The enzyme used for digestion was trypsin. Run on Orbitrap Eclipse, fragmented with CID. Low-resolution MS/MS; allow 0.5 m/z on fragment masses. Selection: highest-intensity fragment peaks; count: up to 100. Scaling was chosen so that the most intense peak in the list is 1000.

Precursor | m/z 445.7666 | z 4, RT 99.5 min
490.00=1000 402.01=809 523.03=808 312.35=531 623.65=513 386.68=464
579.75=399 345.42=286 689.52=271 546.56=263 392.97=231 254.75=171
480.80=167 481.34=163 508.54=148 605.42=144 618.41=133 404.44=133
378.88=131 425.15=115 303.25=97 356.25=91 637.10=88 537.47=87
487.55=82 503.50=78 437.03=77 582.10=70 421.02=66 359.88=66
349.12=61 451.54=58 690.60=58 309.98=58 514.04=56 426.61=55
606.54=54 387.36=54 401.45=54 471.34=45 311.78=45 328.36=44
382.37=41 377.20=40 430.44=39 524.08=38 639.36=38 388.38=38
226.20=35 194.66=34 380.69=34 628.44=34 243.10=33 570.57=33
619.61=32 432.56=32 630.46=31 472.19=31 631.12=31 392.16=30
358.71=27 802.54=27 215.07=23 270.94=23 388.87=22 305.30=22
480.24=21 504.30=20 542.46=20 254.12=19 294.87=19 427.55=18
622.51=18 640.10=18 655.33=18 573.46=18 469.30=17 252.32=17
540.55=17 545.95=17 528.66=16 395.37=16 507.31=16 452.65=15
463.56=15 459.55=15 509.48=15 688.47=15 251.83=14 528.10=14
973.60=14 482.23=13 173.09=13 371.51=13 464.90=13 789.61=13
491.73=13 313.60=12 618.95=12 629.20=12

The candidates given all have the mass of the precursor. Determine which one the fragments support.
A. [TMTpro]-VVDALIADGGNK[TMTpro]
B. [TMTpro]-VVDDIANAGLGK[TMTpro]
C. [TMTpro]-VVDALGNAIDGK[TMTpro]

Answer: C

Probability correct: 99%
Fragment ions: 490.00: y7++; 402.01: b5++; 523.03: b8++; 312.35: y3++; 623.65: y3+; 579.75: b9++; 345.42: b4++; 689.52: b4+; 546.56: y8++; 254.75: y2++; 508.54: y2+; 605.42: y3-H2O+; 618.41: b3+; 404.44: b1+; 637.10: b10++; 537.47: y8-H2O++; 487.55: b7++; 503.50: b2+; 582.10: y9++; 451.54: y1+; 690.60: b4+ isotope; 430.44: b6++; 802.54: b5+; 504.30: b2+ isotope; 452.65: y1+ isotope; 509.48: y2+ isotope